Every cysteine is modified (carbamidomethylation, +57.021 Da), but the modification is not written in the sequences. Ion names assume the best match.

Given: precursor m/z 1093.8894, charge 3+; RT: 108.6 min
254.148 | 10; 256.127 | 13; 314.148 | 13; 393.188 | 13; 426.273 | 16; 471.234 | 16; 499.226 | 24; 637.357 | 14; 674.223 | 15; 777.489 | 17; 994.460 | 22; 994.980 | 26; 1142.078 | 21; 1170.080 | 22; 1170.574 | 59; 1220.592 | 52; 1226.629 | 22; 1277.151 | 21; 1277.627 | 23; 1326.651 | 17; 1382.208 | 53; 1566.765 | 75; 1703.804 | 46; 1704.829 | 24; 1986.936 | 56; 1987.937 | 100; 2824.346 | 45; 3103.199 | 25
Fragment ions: y11 = 1226.63, y14 +PEN = 1566.77, y15 +H = 1703.80, y18 +PAD = 1986.94, y22²⁺ = 1170.08, y23²⁺ +T = 1220.59, y24²⁺ +L = 1277.15, y26²⁺ +PI = 1382.21, b26²⁺ = 1277.63, b6-H2O = 499.23, int GPV = 254.15, int APS = 256.13, y22²⁺+i = 1170.57, y18+i = 1987.94
Match: GGAPSFPILTGPVVPADHPENPFGQAVTFFGR
Estimated confidence: 90%
Theoretical neutral mass: 3278.6513 Da
Mass error: -1.5 ppm
Bond coverage: 9 of 31
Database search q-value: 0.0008
Order taken from the database: G1-F6, P7-I8, G11-V14, P15-D17, P19-N21, P22-A26, V27-R32

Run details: Enzymatic digestion was performed using trypsin. Acquisition instrument: Q Exactive.